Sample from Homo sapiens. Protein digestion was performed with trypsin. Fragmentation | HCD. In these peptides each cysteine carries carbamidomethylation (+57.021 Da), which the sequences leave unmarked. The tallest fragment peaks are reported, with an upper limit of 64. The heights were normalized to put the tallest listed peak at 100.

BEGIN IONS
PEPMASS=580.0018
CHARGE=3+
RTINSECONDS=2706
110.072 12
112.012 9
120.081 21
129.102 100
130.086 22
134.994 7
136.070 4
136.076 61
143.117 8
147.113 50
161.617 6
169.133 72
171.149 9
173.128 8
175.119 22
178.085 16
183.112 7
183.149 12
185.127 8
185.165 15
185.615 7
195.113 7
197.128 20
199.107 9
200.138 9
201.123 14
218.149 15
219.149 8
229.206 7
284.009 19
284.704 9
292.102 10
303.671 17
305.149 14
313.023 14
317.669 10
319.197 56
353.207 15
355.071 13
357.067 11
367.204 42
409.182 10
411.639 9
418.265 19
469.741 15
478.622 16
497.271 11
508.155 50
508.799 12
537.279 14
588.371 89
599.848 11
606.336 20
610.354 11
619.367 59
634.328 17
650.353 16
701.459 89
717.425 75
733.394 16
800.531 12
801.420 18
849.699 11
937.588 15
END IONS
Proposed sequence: (ac)-YVPVKGDHVIGIVTAK
Confidence: near certain
Calculated monoisotopic mass: 1736.9825 Da
Error: +0.6 ppm
Explained intensity: 65%
Precursor neutral mass: 1736.984 Da
What each peak is: y1-H2O at 129.102; y7 at 701.459; y6 at 588.371; y14^2 at 717.425; int(VP-CO) at 169.133; Imm-Y at 136.076; y12^2 at 619.367; y3 at 319.197; y1 at 147.113; y1-NH3 at 130.086; int(VP) at 197.128; y4 at 418.265; b7 at 801.420; int(PVKGDH) at 634.328; a1 at 178.085; y14^3 at 478.622; y9 at 937.588; b8^2 at 469.741; y2 at 218.149; y2-NH3 at 201.123; b2 at 305.149; y8 at 800.531; Imm-H at 110.072; y12-H2O^2 at 610.354; int(PVKGD) at 497.271; int(GDHV) at 409.182; y2-H2O at 200.138